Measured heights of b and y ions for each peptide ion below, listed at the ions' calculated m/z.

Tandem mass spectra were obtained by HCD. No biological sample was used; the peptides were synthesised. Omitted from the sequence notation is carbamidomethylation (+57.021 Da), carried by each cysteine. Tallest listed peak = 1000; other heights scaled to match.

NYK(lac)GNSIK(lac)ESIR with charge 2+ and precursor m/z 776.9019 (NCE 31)
    175.119|135 y1+
    278.114|105 b2+
    288.203|61 y2+
    375.235|173 y3+
    409.243|4 y6++
    478.230|412 b3+
    504.278|168 y4+
    509.780|2 y8++
    525.267|2 b8++
    535.251|30 b4+
    638.349|83 y10++
    649.294|17 b5+
    704.394|248 y5+
    719.880|29 y11++
    736.326|13 b6+
    817.478|131 y6+
    849.410|7 b7+
    904.510|178 y7+
    1018.553|174 y8+
    1049.526|5 b8+
    1075.574|1000 y9+
    1265.601|1 b10+
    1275.690|388 y10+
    1438.754|1 y11+

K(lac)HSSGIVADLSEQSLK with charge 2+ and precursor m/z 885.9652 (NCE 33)
    147.113|94 y1+
    260.197|46 y2+
    338.182|1000 b2+
    347.229|90 y3+
    425.214|125 b3+
    475.287|80 y4+
    484.246|38 b9++
    512.246|31 b4+
    569.268|65 b5+
    584.304|11 b11++
    604.330|47 y5+
    682.352|132 b6+
    691.362|109 y6+
    756.370|9 b14++
    781.420|83 b7+
    785.907|82 y15++
    804.446|110 y7+
    852.457|51 b8+
    919.473|75 y8+
    967.484|98 b9+
    990.510|155 y9+
    1080.568|43 b10+
    1089.579|176 y10+
    1167.600|25 b11+
    1202.663|43 y11+
    1259.684|91 y12+
    1296.643|29 b12+
    1346.716|125 y13+
    1433.748|311 y14+
    1511.734|12 b14+
    1570.807|13 y15+

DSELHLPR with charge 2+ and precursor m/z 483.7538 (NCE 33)
    175.119|1000 y1+
    203.066|138 b2+
    261.661|261 y4++
    272.172|525 y2+
    332.109|161 b3+
    385.256|420 y3+
    426.240|119 y7++
    445.193|151 b4+
    522.315|687 y4+
    582.252|110 b5+
    635.399|218 y5+
    764.441|103 y6+

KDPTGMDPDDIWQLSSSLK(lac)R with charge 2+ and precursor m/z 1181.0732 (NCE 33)
    175.119|723 y1+
    244.129|433 b2+
    442.230|120 b4+
    575.351|181 y4+
    630.292|114 b6+
    662.383|180 y5+
    745.319|1000 b7+
    749.415|480 y6+
    862.499|514 y7+
    990.558|343 y8+
    1059.512|98 y18++
    1176.637|589 y9+
    1185.509|131 b11+
    1289.721|400 y10+
    1404.748|189 y11+
    1616.828|952 y13+

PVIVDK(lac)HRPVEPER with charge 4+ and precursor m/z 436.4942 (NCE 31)
    175.119|1000 y1+
    197.128|384 b2+
    201.111|300 y3++
    304.162|175 y2+
    310.213|140 b3+
    315.166|27 y5++
    339.866|124 b8+++
    363.693|40 y6++
    401.214|741 y3+
    405.240|184 b10+++
    407.223|829 y9+++
    409.281|54 b4+
    431.245|314 b7++
    441.743|262 y7++
    448.254|134 b11+++
    478.588|230 y11+++
    509.296|134 b8++
    510.273|542 y8++
    516.283|172 y12+++
    524.308|250 b5+
    530.257|226 y4+
    549.306|111 y13+++
    557.822|14 b9++
    607.356|51 b10++
    610.331|137 y9++
    629.325|9 y5+
    667.844|795 y10++
    671.878|20 b11++
    717.378|559 y11++
    726.378|46 y6+
    773.920|86 y12++

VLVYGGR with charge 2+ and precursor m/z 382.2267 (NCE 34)
    175.119|212 y1+
    213.160|387 b2+
    226.616|7 y4++
    232.140|23 y2+
    289.162|221 y3+
    312.228|11 b3+
    452.225|780 y4+
    551.294|1000 y5+
    664.378|246 y6+

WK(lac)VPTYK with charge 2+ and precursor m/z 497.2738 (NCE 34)
    147.113|333 y1+
    292.166|56 b4++
    310.176|353 y2+
    387.203|318 b2+
    411.224|118 y3+
    486.271|201 b3+
    508.277|1000 y4+
    583.324|8 b4+
    607.345|519 y5+
    684.372|10 b5+
    807.461|290 y6+

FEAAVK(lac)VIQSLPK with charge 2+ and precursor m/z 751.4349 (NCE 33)
    147.113|224 y1+
    244.166|908 y2+
    277.118|1000 b2+
    348.155|802 b3+
    357.250|103 y3+
    419.193|327 b4+
    444.282|284 y4+
    492.808|83 y8++
    518.261|81 b5+
    542.342|125 y9++
    572.340|230 y5+
    685.424|496 y6+
    718.377|132 b6+
    784.493|520 y7+
    817.445|83 b7+
    984.609|767 y8+
    1083.677|484 y9+
    1154.714|269 y10+
    1225.751|316 y11+

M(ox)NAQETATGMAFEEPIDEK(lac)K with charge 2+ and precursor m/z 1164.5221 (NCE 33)
    262.086|420 b2+
    333.123|494 b3+
    347.229|305 y2+
    461.181|209 b4+
    476.271|160 y3+
    590.224|104 b5+
    591.298|205 y4+
    762.309|51 b7+
    801.435|1000 y6+
    920.378|49 b9+
    930.478|116 y7+
    1059.520|146 y8+
    1206.589|212 y9+
    1277.626|176 y10+
    1408.667|76 y11+
    1465.688|150 y12+
    1566.736|130 y13+
    1637.773|94 y14+
    1738.820|89 y15+

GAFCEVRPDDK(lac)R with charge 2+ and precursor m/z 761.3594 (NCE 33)
    129.066|30 b2+
    175.119|178 y1+
    276.134|22 b3+
    375.235|1000 y2+
    479.259|72 y7++
    490.262|167 y3+
    702.342|119 y5+

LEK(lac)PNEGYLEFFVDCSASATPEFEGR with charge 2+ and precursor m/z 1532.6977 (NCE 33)
    175.119|135 y1+
    232.140|233 y2+
    443.250|261 b3+
    508.251|192 y4+
    734.347|1000 y6+
    835.394|203 y7+
    906.432|179 y8+
    993.464|266 y9+
    1064.501|263 y10+

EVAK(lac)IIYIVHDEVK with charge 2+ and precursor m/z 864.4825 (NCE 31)
    147.113|400 y1+
    229.118|755 b2+
    246.181|176 y2+
    300.155|309 b3+
    375.224|83 y3+
    490.251|242 y4+
    500.271|651 b4+
    551.331|18 b9++
    558.308|33 y9++
    613.356|316 b5+
    614.850|65 y10++
    627.310|1000 y5+
    677.374|8 b11++
    726.378|659 y6+
    726.440|63 b6+
    750.427|225 y12++
    791.430|16 b13++
    839.462|424 y7+
    889.503|52 b7+
    1002.525|779 y8+
    1101.655|33 b9+
    1115.609|906 y9+
    1228.694|741 y10+
    1353.741|7 b11+
    1428.810|235 y11+
    1482.784|16 b12+
    1499.847|143 y12+
    1581.852|42 b13+

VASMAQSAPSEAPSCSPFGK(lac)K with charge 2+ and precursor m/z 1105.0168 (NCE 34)
    147.113|112 y1+
    171.113|228 b2+
    258.145|443 b3+
    404.250|161 y3+
    648.372|1000 y5+
    735.404|474 y6+

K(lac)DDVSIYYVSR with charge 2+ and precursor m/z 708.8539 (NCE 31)
    175.119|261 y1+
    262.151|188 y2+
    316.150|506 b2+
    361.219|138 y3+
    400.719|6 y6++
    431.177|820 b3+
    444.235|6 y7++
    447.216|6 b7++
    524.283|281 y4+
    530.246|119 b4+
    551.282|27 y9++
    578.282|1 b9++
    617.278|50 b5+
    687.346|520 y5+
    730.362|9 b6+
    800.430|304 y6+
    887.462|1000 y7+
    893.425|7 b7+
    986.531|265 y8+
    1056.488|19 b8+
    1101.557|423 y9+
    1216.584|327 y10+